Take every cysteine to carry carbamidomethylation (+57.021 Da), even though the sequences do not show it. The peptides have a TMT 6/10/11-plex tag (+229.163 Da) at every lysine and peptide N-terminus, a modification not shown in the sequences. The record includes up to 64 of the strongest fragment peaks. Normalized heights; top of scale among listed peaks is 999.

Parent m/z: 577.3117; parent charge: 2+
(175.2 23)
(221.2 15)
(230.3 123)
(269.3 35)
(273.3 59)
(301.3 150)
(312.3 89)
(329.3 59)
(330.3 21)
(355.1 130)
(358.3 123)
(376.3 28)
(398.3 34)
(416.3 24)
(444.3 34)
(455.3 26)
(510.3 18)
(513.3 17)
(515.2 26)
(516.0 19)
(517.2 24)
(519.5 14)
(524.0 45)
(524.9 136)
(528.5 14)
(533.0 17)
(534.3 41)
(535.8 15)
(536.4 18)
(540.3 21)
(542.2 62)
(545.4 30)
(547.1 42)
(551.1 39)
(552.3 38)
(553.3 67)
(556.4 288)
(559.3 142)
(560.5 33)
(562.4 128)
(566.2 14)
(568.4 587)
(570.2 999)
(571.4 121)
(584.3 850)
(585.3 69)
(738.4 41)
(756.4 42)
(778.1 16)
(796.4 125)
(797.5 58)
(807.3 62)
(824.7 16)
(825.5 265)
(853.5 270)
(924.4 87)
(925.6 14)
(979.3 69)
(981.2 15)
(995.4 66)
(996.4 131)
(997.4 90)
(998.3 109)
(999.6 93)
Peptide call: AGPEPGSPGR [confident]
Monoisotopic mass: 1152.6090 Da
Matched intensity: 67%
Organism: Mus musculus
Labelled peaks: 570.2 y6; 584.3 b4; 568.4 precursor-H2O++; 556.4 a4; 853.5 y9; 825.5 b7; 301.3 b1; 796.4 y8; 358.3 b2; 571.4 y6 isotope; 312.3 y3-NH3; 585.3 b4 isotope; 553.3 y6-NH3; 807.3 b7-H2O; 329.3 y3; 273.3 a1; 738.4 b6; 398.3 y4-H2O; 416.3 y4; 175.2 y1

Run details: Taxon: Mus musculus. The digest was prepared with trypsin. Precursor fragmentation: CID. Fragment tolerance: 0.5 m/z.